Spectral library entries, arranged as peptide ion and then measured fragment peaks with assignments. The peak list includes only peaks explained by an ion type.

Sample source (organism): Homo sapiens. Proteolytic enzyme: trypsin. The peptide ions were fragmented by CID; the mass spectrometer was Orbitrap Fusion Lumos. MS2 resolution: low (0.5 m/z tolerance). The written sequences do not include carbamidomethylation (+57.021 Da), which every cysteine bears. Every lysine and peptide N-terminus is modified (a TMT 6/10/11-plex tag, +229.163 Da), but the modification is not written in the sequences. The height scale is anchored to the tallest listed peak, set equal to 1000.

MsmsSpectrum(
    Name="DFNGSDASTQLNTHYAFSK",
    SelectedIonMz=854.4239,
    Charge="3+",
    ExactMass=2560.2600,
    mz=[376.3, 463.4, 491.3, 610.4, 681.5, 791.0, 840.1, 844.6, 845.5, 859.5, 865.5, 936.5, 941.1, 976.6, 981.6, 1023.5, 1050.1, 1082.7, 1109.1, 1196.7, 1252.6, 1365.7, 1479.8, 1580.8],
    intensity=[155, 260, 132, 438, 1000, 158, 137, 542, 163, 141, 359, 156, 525, 373, 339, 129, 227, 146, 129, 213, 195, 225, 131, 185],
    ion=["y1", "y2", "y6++", "y3", "y4", "b13++", "y13-H2O++", "y5", "y5 13C", "b14++", "b6", "b7", "b15++ or y15-H2O++", "b16++", "y6", "b8", "b17++", "y7", "y18++", "y8", "b10", "b11", "b12", "b13"]
)
Conf.: very high